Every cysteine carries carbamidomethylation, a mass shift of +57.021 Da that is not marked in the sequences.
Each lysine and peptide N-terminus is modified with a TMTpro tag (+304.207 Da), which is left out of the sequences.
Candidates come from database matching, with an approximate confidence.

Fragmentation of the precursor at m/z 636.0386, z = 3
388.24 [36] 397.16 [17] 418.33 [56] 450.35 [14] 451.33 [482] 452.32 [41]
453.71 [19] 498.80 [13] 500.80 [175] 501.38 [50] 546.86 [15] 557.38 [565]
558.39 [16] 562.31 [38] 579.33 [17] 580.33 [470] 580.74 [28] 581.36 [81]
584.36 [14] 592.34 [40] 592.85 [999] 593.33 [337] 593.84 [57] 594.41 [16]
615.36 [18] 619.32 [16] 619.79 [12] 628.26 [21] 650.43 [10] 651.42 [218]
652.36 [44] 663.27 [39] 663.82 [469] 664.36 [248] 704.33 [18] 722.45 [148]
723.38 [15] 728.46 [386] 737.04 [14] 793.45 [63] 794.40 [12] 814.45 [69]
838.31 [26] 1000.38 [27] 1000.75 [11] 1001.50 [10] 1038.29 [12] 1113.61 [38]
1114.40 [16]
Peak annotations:
y1 +K 451.33
y2 +E 580.33
y3 +A 651.42
y4 +A 722.45
y5 +A 793.45
b1 +L 418.33
b5 814.45
b6++ +W 500.80
b7 +L 1113.61
b7++ 557.38
b8++ +A 592.85
b10++ +AA 663.82
b11++ +E 728.46
y2-H2O 562.31
y1 M+1 452.32
y3 M+1 652.36
y4 M+1 723.38
y5 M+1 794.40
Interpretation: LPNGQWLAAAEK
Assignment confidence: very strong, 99%
Molecular formula: C75[13C]14H142N18[15N]4O23 | Calculated monoisotopic mass: 1905.0969 Da | Mass error: -1.5 ppm | Matched intensity: 77% | Cleavages seen: 8 of 11 | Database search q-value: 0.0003 | Protein match: Glutathione hydrolase proenzyme (KY5_6696, A0A291QJS0) | Residues: 558-569 | Protein's organism: Streptomyces formicae

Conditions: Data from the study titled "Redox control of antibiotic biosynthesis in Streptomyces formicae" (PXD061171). Taxon: Streptomyces formicae. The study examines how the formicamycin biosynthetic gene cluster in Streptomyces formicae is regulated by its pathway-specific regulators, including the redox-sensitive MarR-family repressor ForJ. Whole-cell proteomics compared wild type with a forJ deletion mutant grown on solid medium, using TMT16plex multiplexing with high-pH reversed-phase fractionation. Sample conditions: material: whole-cell biomass; medium: SFM agar; time: 5 days growth. Enzyme used for proteolysis: trypsin. Recorded with CID fragmentation (instrument: Orbitrap Eclipse). Fragment masses are of low resolution, good to about 0.5 m/z.